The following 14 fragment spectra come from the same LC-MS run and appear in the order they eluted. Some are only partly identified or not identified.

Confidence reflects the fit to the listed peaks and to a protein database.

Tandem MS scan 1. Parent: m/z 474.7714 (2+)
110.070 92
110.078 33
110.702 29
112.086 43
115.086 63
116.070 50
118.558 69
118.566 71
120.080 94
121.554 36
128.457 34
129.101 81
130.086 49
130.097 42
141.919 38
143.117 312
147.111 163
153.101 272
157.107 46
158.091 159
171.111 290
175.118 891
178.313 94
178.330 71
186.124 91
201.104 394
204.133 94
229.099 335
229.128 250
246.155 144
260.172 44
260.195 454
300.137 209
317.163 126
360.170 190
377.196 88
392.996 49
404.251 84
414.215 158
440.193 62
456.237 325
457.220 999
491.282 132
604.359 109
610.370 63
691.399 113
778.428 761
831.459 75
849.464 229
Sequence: VASSLSSIGK
Estimated confidence: almost certain
Mods: none
Elemental formula: C40H73N11O15
Mass error: -0.5 ppm
Residues whose order the peaks leave open: S7-I8
Peak annotations:
- 129.10: y1-H2O
- 130.09: y1-NH3
- 143.12: a2
- 147.11: y1
- 153.10: b2-H2O
- 171.11: b2
- 186.12: y2-H2O
- 204.13: y2
- 404.25: y4
- 491.28: y5
- 604.36: y6
- 691.40: y7
- 778.43: y8
- 831.46: y9-H2O
- 849.46: y9

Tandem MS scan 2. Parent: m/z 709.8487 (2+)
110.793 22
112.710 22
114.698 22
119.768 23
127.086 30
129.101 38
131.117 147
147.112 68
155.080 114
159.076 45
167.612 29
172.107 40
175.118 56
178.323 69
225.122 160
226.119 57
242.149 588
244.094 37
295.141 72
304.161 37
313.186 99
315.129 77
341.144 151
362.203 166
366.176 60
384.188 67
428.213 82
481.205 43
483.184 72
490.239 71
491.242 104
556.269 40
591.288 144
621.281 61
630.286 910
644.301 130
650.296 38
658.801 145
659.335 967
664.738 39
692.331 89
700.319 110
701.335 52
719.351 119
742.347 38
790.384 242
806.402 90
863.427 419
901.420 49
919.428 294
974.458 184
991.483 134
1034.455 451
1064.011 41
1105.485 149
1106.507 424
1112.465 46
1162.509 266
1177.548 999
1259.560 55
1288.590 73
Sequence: IQADQGFPAESQK
Estimated confidence: almost certain
Mods: none
Elemental formula: C61H95N17O22
Mass error: -0.6 ppm
Residues whose order the peaks leave open: I1-Q2, P8-A9, S11-Q12
Peak annotations:
- 129.10: y1-H2O
- 147.11: y1
- 225.12: b2-NH3
- 242.15: b2
- 244.09: int(DQ)
- 313.19: b3
- 315.13: int(QAD)
- 362.20: y3
- 428.21: b4
- 491.24: y4
- 556.27: b5
- 644.30: y12-H2O^2
- 659.34: y6
- 701.34: parent-NH3^2
- 742.35: b7-H2O
- 806.40: y7
- 863.43: y8
- 974.46: y9-NH3
- 991.48: y9
- 1106.51: y10
- 1177.55: y11
Likely co-fragmented peptide: TGPGADEAQTWER (2+, m/z 709.32): b2 159.08, y1 175.12, y2 304.16, b5 384.19, y3 490.24, y4 591.29, y6 790.38, y7 919.43, y8 1034.46, y9 1105.49, y10 1162.51, y11 1259.56

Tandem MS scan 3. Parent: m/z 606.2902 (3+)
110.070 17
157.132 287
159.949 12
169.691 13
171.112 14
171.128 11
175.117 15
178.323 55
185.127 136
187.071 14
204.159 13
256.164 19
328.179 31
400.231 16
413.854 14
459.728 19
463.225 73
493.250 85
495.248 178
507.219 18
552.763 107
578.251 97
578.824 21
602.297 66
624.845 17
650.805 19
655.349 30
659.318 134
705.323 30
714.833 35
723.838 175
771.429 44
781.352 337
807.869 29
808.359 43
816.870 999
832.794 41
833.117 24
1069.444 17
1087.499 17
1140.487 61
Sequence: ALADENVDAGRPDGFNR
Estimated confidence: almost certain
Mods: none
Elemental formula: C75H117N25O28
Mass error: -0.7 ppm
Residues whose order the peaks leave open: A1-L2, G10-R11, P12-D13, G14-N16
Peak annotations:
- 157.13: a2
- 175.12: y1
- 185.13: b2
- 187.07: int(AD)
- 256.16: b3
- 459.73: y8^2
- 493.25: y4
- 495.25: y9^2
- 552.76: y10^2
- 602.30: y11^2
- 650.81: y12-NH3^2
- 659.32: y12^2
- 705.32: y6
- 714.83: y13-H2O^2
- 723.84: y13^2
- 781.35: y14^2
- 807.87: y15-H2O^2
- 808.36: y15-NH3^2
- 816.87: y15^2
- 1087.50: y10-NH3

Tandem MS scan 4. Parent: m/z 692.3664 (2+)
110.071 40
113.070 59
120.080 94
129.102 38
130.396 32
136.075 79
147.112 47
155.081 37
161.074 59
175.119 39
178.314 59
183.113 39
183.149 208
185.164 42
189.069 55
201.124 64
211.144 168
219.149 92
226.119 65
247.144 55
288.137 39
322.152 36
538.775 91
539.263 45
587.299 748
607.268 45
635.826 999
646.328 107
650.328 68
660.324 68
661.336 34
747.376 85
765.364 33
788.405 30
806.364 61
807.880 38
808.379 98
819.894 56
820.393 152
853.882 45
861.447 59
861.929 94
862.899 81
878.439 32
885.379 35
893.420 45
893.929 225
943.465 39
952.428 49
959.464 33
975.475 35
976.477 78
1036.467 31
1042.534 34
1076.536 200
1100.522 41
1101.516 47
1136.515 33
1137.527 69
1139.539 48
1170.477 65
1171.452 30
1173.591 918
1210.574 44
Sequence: IPPPTLDSYPQR
Estimated confidence: almost certain
Mods: none
Elemental formula: C63H98N16O19
Mass error: -0.8 ppm
Residues whose order the peaks leave open: P4-T5, S8-Q11
Peak annotations:
- 136.08: Imm-Y
- 175.12: y1
- 183.15: a2
- 211.14: b2
- 226.12: int(PQ)
- 538.78: y9^2
- 587.30: y10^2
- 635.83: y11^2
- 650.33: y5
- 765.36: y6
- 878.44: y7
- 1076.54: y9
- 1173.59: y10

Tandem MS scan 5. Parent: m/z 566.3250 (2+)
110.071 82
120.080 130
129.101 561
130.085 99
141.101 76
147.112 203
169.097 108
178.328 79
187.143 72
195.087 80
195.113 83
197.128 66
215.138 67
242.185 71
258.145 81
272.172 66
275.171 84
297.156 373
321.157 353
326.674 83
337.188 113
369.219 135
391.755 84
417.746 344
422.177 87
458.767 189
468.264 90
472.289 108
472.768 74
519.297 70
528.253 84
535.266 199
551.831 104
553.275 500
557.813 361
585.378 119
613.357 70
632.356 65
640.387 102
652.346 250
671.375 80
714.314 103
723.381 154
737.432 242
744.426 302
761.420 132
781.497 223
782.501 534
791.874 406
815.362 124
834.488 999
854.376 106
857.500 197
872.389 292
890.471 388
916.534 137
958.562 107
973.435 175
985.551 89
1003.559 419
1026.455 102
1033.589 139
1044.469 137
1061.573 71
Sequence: KLELELMQK
Estimated confidence: almost certain
Mods: none
Elemental formula: C50H90N12O15S
Mass error: -1.3 ppm
Residues whose order the peaks leave open: L4-E5, L6-M7
Peak annotations:
- 129.10: y1-H2O
- 130.09: y1-NH3
- 147.11: y1
- 242.19: b2
- 258.15: y2-NH3
- 275.17: y2
- 519.30: y4
- 557.81: parent-NH3^2
- 613.36: b5
- 761.42: y6
- 890.47: y7
- 985.55: b8
- 1003.56: y8

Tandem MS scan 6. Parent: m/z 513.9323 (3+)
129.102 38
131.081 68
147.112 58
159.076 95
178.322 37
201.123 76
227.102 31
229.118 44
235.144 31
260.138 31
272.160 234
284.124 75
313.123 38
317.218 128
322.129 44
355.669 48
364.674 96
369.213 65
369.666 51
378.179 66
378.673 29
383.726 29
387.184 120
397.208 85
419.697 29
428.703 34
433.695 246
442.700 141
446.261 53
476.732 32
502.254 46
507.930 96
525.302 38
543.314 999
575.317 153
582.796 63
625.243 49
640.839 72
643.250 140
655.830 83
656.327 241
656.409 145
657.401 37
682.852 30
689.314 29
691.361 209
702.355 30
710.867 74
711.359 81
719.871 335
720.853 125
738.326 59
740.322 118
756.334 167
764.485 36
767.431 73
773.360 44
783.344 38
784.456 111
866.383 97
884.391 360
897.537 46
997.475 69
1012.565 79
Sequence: TGTMHDIQLPEGLK
Estimated confidence: almost certain
Mods: none
Elemental formula: C66H110N18O22S
Mass error: -0.8 ppm
Protein's organism: Rhodotorula toruloides
Residues whose order the peaks leave open: G12-L13
Peak annotations:
- 129.10: y1-H2O
- 131.08: a2
- 147.11: y1
- 159.08: b2
- 201.12: int(DI-CO)
- 227.10: int(PE)
- 229.12: int(DI)
- 272.16: y5^2
- 284.12: int(PEG)
- 313.12: b6-H2O^2
- 317.22: y3
- 322.13: b6^2
- 369.67: b7-H2O^2
- 378.67: b7^2
- 383.73: y7-H2O^2
- 397.21: int(LPEG)
- 433.70: b8-H2O^2
- 442.70: b8^2
- 446.26: y4
- 507.93: parent-H2O^3
- 525.30: y5-H2O
- 543.31: y5
- 575.32: y10^2
- 625.24: b6-H2O
- 640.84: y11^2
- 643.25: b6
- 682.85: y12-NH3^2
- 691.36: y12^2
- 710.87: y13-H2O^2
- 711.36: y13-NH3^2
- 719.87: y13^2
- 738.33: b7-H2O
- 756.33: b7
- 767.43: y7-NH3
- 784.46: y7
- 866.38: b8-H2O
- 884.39: b8
- 897.54: y8
- 997.48: b9
- 1012.57: y9

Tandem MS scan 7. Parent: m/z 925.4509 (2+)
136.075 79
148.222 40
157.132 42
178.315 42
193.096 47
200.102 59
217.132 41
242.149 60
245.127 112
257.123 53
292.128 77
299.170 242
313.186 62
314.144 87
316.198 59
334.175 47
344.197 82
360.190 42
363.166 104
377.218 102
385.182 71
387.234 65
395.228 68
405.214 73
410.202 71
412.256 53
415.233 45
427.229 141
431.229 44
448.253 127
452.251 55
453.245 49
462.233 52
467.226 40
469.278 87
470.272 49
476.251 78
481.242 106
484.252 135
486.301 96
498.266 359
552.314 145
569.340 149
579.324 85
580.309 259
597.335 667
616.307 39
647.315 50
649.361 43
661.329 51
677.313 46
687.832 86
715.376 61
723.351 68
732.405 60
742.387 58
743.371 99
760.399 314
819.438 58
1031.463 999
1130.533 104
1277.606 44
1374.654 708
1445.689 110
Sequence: ALGYAPFVPQEGETEGGK
Estimated confidence: highly likely
Mods: none
Elemental formula: C83H124N20O28
Mass error: -1.2 ppm
Residues whose order the peaks leave open: A1-G3, P9-E11, G12-K18
Peak annotations:
- 136.08: Imm-Y
- 157.13: a2
- 242.15: b3
- 292.13: int(GYA)
- 334.18: int(LGY)
- 344.20: int(PFV)
- 377.22: a4
- 405.21: b4
- 415.23: int(APFV)
- 448.25: a5
- 476.25: b5
- 677.31: y7
- 687.83: y13^2
- 723.35: y14^2
- 819.44: b8
- 1031.46: y10
- 1130.53: y11
- 1277.61: y12
- 1374.65: y13
- 1445.69: y14

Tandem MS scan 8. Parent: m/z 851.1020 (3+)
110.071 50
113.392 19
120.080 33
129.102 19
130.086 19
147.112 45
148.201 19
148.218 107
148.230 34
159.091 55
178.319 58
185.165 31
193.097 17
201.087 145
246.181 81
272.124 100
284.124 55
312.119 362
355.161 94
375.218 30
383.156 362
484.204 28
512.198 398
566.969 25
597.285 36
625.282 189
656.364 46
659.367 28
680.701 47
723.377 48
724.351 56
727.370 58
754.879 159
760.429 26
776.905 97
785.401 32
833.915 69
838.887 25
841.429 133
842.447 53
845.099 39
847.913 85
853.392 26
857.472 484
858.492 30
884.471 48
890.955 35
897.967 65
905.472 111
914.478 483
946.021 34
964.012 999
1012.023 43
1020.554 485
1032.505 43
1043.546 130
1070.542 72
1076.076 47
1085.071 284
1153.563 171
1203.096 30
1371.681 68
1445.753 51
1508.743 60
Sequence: [-17.0265]-QEAAEIVEPRPPAHWPTGNIEVK
Estimated confidence: almost certain
Mods: cyclisation to pyroglutamate on the N-terminus
Elemental formula: C115H175N31O35
Mass error: -1.0 ppm
Residues whose order the peaks leave open: Q1-A3, P9-R10, P11-A13, P16-T17, G18-N19, I20-E21
Peak annotations:
- 110.07: Imm-H
- 129.10: y1-H2O
- 130.09: y1-NH3
- 147.11: y1
- 159.09: Imm-W
- 201.09: int(EA)
- 246.18: y2
- 272.12: int(EAA)
- 284.12: a3
- 312.12: b3
- 355.16: a4
- 383.16: b4
- 484.20: a5
- 512.20: b5
- 597.29: a6
- 625.28: b6
- 656.36: int(PRPPAH)
- 659.37: y6
- 723.38: y13^2
- 724.35: b7
- 754.88: b14^2
- 845.10: parent-H2O^3
- 847.91: b15^2
- 853.39: b8
- 857.47: y8
- 905.47: y16-H2O^2
- 914.48: y16^2
- 964.01: y17^2
- 1020.55: y18^2
- 1032.51: b19^2
- 1043.55: y9
- 1076.08: y19-H2O^2
- 1085.07: y19^2
- 1153.56: b21^2
- 1203.10: b22^2
- 1371.68: b13
- 1445.75: y13
- 1508.74: b14

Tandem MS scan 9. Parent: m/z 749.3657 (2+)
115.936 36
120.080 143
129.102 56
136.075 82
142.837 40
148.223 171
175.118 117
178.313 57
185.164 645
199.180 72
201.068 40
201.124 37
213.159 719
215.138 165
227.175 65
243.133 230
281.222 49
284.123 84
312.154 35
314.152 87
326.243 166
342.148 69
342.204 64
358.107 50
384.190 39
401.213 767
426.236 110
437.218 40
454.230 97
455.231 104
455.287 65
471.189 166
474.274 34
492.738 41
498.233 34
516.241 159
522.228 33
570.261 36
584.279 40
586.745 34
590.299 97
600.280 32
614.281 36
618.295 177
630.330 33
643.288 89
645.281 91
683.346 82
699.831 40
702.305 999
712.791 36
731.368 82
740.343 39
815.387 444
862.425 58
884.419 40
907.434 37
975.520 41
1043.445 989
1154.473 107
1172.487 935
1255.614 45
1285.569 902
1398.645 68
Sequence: VLLEC[+125.0477]IGEDPER
Estimated confidence: almost certain
Mods: N-ethylmaleimide on C5
Elemental formula: C64H104N16O23S
Mass error: -0.8 ppm
Residues whose order the peaks leave open: P10-E11
Peak annotations:
- 175.12: y1
- 185.16: a2
- 199.18: int(LL-CO)
- 213.16: b2
- 215.14: int(LE-CO)
- 227.18: int(LL)
- 243.13: int(LE)
- 314.15: int(C[+125.0477]I-CO)
- 326.24: b3
- 342.15: int(C[+125.0477]I)
- 358.11: int(EC[+125.0477])
- 384.19: y3-NH3
- 401.21: y3
- 455.29: b4
- 471.19: int(LEC[+125.0477])
- 498.23: y4-H2O
- 516.24: y4
- 522.23: y8^2
- 586.75: y9^2
- 643.29: y10^2
- 645.28: y5
- 683.35: b5
- 699.83: y11^2
- 702.31: y6
- 815.39: y7
- 1043.45: y8
- 1154.47: y9-H2O
- 1172.49: y9
- 1285.57: y10
- 1398.65: y11

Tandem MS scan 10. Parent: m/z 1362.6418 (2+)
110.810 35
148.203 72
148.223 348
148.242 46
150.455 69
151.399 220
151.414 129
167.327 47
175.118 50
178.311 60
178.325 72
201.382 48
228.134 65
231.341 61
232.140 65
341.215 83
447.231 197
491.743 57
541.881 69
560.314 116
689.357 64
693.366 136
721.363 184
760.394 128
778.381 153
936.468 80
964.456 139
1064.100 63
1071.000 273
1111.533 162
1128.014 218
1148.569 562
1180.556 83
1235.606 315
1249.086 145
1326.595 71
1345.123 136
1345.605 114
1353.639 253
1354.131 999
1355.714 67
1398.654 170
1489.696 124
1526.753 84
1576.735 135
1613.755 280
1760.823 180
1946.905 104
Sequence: NILENHGWFSQYSPYQAEISQGR
Estimated confidence: almost certain
Mods: none
Elemental formula: C122H174N34O38
Mass error: -1.4 ppm
Residues whose order the peaks leave open: N1-I2, S10-Q11, P14-Q16, S20-Q21
Peak annotations:
- 175.12: y1
- 228.13: b2
- 232.14: y2
- 341.22: b3
- 447.23: y4
- 560.31: y5
- 689.36: y6
- 693.37: a6
- 721.36: b6
- 760.39: y7
- 778.38: b7
- 936.47: a8
- 964.46: b8
- 1071.00: y18^2
- 1111.53: b9
- 1128.01: y19^2
- 1148.57: y10
- 1180.56: b10-H2O
- 1235.61: y11
- 1249.09: y21^2
- 1353.64: parent-H2O^2
- 1354.13: parent-NH3^2
- 1398.65: y12
- 1489.70: b12
- 1576.74: b13
- 1613.76: y14
- 1760.82: y15
- 1946.91: y16

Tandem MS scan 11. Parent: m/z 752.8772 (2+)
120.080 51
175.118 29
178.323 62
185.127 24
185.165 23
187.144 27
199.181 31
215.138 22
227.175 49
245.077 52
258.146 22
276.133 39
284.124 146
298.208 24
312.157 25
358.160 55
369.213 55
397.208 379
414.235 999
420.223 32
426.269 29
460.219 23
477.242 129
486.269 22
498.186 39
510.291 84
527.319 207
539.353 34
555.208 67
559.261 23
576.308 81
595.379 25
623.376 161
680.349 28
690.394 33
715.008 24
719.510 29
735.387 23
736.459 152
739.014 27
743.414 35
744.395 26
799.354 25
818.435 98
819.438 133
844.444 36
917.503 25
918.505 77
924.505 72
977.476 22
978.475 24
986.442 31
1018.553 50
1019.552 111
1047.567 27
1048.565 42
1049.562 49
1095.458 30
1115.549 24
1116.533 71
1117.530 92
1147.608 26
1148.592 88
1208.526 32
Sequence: EDIETVELVGGSTR
Estimated confidence: highly likely
Mods: none
Elemental formula: C62H105N17O26
Mass error: -1.2 ppm
Residues whose order the peaks leave open: E1-D2, E7-L8, G11-T13
Peak annotations:
- 175.12: y1
- 245.08: b2
- 358.16: b3
- 420.22: y4
- 460.22: y5-NH3
- 477.24: y5
- 576.31: y6
- 818.44: y8
- 917.50: y9
- 1018.55: y10

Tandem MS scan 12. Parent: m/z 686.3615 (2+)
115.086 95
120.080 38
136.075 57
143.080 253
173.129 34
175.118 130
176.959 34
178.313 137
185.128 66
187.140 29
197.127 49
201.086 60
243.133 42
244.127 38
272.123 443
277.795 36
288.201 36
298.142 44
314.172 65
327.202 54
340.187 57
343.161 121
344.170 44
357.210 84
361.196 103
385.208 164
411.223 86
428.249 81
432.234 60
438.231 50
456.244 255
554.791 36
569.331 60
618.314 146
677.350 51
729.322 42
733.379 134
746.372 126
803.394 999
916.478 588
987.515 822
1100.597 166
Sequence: AAELALGQWAWR
Estimated confidence: about even
Other candidates: AAEIALGQWAWR - about even
The sequence fits with Ile and with Leu.
Peak annotations, taking the likeliest candidate:
- 115.09: a2
- 143.08: b2
- 175.12: y1
- 185.13: int(LA)
- 201.09: int(AE)
- 243.13: int(EL)
- 244.13: a3
- 272.12: b3
- 314.17: int(AEL)
- 344.17: y2-NH3
- 357.21: a4
- 361.20: y2
- 385.21: b4
- 428.25: a5
- 432.23: y3
- 438.23: b5-H2O
- 456.24: b5
- 569.33: b6
- 618.31: y4
- 677.35: parent-H2O^2
- 746.37: y5
- 803.39: y6
- 916.48: y7
- 987.52: y8
- 1100.60: y9

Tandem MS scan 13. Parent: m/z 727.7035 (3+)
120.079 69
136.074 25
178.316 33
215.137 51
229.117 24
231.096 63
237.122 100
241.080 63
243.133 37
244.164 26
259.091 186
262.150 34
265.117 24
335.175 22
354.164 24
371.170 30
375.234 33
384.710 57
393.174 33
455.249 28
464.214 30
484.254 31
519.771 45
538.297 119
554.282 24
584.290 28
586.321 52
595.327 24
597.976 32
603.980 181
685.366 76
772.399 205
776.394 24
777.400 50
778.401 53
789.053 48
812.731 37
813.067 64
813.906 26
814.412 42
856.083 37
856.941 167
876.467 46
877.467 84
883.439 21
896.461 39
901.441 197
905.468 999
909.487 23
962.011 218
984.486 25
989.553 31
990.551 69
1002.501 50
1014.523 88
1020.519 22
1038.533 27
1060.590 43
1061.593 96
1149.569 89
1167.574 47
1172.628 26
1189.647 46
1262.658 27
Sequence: EELPPRPNSFLESFYLSR
Estimated confidence: almost certain
Mods: none
Elemental formula: C100H149N25O30
Mass error: -0.7 ppm
Residues whose order the peaks leave open: P5-S9, S17-R18
Peak annotations:
- 120.08: Imm-F
- 136.07: Imm-Y
- 215.14: int(EL-CO)
- 231.10: a2
- 241.08: b2-H2O
- 243.13: int(EL)
- 259.09: b2
- 262.15: y2
- 354.16: b3-H2O
- 375.23: y3
- 538.30: y4
- 584.29: b10^2
- 603.98: y15^3
- 685.37: y5
- 772.40: y6
- 856.94: y14^2
- 883.44: y7-H2O
- 896.46: y15-H2O^2
- 901.44: y7
- 905.47: y15^2
- 962.01: y16^2
- 1002.50: b9-H2O
- 1014.52: y8
- 1020.52: b9
- 1149.57: b10-H2O
- 1167.57: b10
- 1262.66: b11-H2O

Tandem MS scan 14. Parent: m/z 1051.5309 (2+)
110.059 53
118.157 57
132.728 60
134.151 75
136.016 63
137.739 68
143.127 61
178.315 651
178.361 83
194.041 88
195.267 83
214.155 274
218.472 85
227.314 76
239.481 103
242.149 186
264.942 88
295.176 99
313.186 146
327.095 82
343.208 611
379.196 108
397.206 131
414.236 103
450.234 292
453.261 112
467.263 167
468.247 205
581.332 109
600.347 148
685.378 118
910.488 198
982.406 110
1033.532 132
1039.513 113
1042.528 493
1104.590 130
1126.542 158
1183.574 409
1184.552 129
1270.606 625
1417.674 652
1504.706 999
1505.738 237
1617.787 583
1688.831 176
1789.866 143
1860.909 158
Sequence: QIATALSFSGSEFYSGIPAR
Estimated confidence: almost certain
Mods: none
Elemental formula: C95H144N24O30
Mass error: -0.4 ppm
Residues whose order the peaks leave open: Q1-I2, F13-Y14, S15-I17, P18-R20
Peak annotations:
- 214.16: a2
- 242.15: b2
- 295.18: b3-H2O
- 313.19: b3
- 343.21: y3
- 397.21: b4-NH3
- 414.24: b4
- 467.26: b5-H2O
- 468.25: b5-NH3
- 581.33: b6-NH3
- 600.35: y6
- 685.38: b7
- 910.49: y8
- 1039.51: y9
- 1042.53: parent-H2O^2
- 1126.54: y10
- 1183.57: y11
- 1270.61: y12
- 1417.67: y13
- 1504.71: y14
- 1617.79: y15
- 1688.83: y16
- 1789.87: y17
- 1860.91: y18

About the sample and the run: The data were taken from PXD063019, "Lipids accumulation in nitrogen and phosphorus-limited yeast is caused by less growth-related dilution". Organisms in this study: Yarrowia lipolytica and Rhodotorula toruloides. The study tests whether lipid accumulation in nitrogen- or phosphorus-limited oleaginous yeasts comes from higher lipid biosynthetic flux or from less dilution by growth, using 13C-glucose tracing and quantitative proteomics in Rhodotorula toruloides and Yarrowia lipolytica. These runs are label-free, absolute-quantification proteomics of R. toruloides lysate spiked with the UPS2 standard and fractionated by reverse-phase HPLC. Sample conditions: strain: IFO0880; material: cells; method: label-free data-dependent acquisition, Orbitrap Fusion Lumos. Enzyme: trypsin. These are HCD spectra.